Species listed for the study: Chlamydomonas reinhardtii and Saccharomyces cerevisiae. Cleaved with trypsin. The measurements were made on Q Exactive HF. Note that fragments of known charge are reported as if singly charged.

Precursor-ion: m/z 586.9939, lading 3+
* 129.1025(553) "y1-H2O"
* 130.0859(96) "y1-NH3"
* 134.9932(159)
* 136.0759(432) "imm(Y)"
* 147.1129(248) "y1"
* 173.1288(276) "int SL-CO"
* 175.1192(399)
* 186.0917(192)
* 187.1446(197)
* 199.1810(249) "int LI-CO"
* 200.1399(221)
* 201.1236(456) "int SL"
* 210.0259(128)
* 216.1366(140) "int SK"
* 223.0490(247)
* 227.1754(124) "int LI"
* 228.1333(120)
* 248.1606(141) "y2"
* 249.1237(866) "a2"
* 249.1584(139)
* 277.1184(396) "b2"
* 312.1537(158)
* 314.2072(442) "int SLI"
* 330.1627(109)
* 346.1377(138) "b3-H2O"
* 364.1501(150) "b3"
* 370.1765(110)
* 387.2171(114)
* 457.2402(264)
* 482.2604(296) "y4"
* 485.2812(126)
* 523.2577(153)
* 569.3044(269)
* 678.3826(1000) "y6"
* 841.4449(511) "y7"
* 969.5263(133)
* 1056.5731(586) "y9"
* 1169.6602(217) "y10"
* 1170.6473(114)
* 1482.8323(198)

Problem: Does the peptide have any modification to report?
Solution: No, nothing to report.

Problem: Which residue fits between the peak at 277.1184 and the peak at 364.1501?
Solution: Observed difference: 87.0317. Matching residue: serine (S). Residue mass: 87.0320.

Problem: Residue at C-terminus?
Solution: Lysine, K.

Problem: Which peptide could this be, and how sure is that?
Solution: FESLIISKYPVSFTK [0.99]

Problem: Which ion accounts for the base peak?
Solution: The signal at m/z 678.3826 corresponds to y6, namely the last 6 residues (PVSFTK), charge 1+.

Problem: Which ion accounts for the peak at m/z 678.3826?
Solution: m/z 678.3826 is assigned as y6, that is, the last 6 residues (PVSFTK), charge 1+.

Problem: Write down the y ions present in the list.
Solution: y1, y2, y4, y6, y7, y9 and y10.

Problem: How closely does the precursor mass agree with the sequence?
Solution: That is an error of -0.3 ppm, since the calculated m/z is 586.9941.